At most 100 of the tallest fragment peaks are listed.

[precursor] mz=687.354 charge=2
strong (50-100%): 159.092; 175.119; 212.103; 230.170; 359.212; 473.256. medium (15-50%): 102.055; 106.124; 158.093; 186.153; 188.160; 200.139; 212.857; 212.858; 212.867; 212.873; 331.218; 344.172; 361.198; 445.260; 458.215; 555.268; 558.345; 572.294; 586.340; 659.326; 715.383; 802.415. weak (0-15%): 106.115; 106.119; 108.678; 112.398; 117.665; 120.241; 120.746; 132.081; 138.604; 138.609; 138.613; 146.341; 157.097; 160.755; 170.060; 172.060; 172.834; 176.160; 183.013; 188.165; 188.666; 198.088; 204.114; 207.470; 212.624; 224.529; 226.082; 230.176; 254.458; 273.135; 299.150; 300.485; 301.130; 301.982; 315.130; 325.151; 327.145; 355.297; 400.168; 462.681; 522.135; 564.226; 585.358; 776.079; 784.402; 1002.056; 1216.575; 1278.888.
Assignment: [TMT6plex]-ENIESPNWR, 99%
Calculated monoisotopic mass: 1372.6938 Da | From protein: Importin subunit beta (Fs(2)Ket, O18388) | Residues whose order the peaks leave open: P6-N7
Assigned peaks: E immonium = 102.055 | y1-NH3 = 158.093 | W immonium = 159.092 | y1 = 175.119 | internal PN = 212.103 | whole tag = 230.170 | internal NW-CO = 273.135 | internal NW = 301.130 | a1 = 331.218 | y2-NH3 = 344.172 | b1 = 359.212 | y2 = 361.198 | a2 = 445.260 | y3-NH3 = 458.215 | b2 = 473.256 | y4-NH3 = 555.268 | a3 = 558.345 | y4 = 572.294 | b3 = 586.340 | y5 = 659.326 | b4 = 715.383 | b5-H2O = 784.402 | b5 = 802.415

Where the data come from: The sample was sourced from Drosophila melanogaster. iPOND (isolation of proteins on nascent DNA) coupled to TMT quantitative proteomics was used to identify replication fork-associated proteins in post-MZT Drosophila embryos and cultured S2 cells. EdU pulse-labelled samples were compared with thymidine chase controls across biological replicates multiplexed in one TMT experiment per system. The sample: material: whole embryos; time: 3-5 h after egg laying (post-MZT); extract: iPOND streptavidin pull-down of EdU-labelled nascent chromatin; multiplexed conditions: EdU pulse and thymidine chase replicates. Protease used: trypsin. The data were collected using HCD fragmentation.